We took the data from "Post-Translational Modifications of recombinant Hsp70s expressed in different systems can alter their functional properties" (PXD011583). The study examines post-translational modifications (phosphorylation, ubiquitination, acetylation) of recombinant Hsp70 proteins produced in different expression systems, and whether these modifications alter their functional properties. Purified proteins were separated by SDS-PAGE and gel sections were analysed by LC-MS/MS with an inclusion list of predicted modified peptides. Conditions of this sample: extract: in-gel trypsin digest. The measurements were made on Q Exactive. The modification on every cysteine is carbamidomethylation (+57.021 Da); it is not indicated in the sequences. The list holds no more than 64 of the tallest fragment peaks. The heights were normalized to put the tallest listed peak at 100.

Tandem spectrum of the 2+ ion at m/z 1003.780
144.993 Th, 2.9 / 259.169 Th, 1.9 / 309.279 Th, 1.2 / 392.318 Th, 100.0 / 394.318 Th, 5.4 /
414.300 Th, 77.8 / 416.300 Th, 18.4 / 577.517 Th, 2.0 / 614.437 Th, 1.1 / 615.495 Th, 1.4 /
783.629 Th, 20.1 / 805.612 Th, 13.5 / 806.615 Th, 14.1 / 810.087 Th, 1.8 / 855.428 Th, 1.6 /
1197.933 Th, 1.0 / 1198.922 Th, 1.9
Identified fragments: no ion series assigned
Top candidate: not identified
Observed mass: 2005.545 Da